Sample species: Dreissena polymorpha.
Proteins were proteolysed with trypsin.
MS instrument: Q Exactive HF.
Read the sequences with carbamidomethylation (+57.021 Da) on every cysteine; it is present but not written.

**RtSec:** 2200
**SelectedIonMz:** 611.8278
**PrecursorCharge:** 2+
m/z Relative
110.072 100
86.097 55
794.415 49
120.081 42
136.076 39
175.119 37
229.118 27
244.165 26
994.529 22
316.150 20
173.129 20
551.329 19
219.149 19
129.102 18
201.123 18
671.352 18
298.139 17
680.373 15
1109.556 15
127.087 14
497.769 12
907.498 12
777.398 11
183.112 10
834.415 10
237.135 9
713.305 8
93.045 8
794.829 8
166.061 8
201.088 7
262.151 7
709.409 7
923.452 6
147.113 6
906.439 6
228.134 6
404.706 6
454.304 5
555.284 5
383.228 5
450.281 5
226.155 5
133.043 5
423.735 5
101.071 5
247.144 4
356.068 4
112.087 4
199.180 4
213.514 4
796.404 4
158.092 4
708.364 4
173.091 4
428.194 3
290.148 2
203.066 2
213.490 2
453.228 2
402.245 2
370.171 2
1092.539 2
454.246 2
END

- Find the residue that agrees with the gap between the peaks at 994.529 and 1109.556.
  Peak-to-peak difference 115.027; matches aspartate (D), residue mass 115.027.

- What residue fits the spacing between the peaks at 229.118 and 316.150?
  Spacing 87.032 -> serine (S), residue mass 87.032.

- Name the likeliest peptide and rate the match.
  LDSLNETFKR
Confidence: confident
Competing matches: nothing close

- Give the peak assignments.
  {"y1": 175.12, "y3": 450.28, "y4": 551.33, "y5": 680.37, "y6": 794.42, "y7": 907.50, "y8": 994.53, "y8 2+": 497.77, "y9": 1109.56, "y9 2+": 555.28, "b2": 229.12, "b3": 316.15, "y1-NH3": 158.09, "y9-NH3": 1092.54, "b3-H2O": 298.14, "a2": 201.12, "internal DS": 203.07, "internal LN": 228.13, "immonium L/I": 86.10, "immonium R-NH3": 112.09, "immonium F": 120.08}